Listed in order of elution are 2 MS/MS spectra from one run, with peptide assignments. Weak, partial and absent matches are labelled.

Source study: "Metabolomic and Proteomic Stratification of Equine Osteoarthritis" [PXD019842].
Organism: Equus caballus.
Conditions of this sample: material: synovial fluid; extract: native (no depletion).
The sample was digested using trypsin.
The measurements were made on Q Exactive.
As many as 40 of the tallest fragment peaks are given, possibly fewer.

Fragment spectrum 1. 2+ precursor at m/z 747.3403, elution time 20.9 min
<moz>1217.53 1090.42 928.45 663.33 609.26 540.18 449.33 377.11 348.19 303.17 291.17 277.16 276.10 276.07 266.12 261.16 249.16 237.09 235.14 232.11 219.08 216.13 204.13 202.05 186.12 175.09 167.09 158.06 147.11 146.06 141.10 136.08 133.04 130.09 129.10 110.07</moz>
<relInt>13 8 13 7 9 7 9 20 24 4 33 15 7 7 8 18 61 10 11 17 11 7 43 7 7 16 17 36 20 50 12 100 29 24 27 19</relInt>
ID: YIC[+57.0215]EHQD[+57.0215]SISGK - 45%; or YIC[+57.0215]EH[+57.0215]QDSISGK - 30%
Assigned peaks (top candidate):
147.11 y_1
204.13 y_2
291.17 y_3
663.33 y_6
928.45 y_8
1217.53 y_10
609.26 y_10 2+
277.16 b_2
1090.42 b_8
129.10 y_1-H2O
130.09 y_1-NH3
186.12 y_2-H2O
249.16 a_2
266.12 HQ internal
110.07 imm H
133.04 imm C(cam)
136.08 imm Y

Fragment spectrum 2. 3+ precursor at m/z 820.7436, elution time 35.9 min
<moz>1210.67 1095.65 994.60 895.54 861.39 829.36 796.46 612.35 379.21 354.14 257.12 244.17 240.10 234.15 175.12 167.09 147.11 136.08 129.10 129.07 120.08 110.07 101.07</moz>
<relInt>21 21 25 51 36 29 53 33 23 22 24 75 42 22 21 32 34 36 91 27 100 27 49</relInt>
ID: QQNSQGGFSSTQDTVVALH[+57.0215]ALSK - 40%
Assigned peaks:
147.11 y_1
234.15 y_2
612.35 y_5
796.46 y_7
895.54 y_8
994.60 y_9
1095.65 y_10
1210.67 y_11
257.12 b_2
129.10 y_1-H2O
240.10 b_2-NH3
354.14 b_3-NH3
829.36 b_8-H2O
101.07 a_1
379.21 ALH[+57.0215] internal
110.07 imm H
120.08 imm F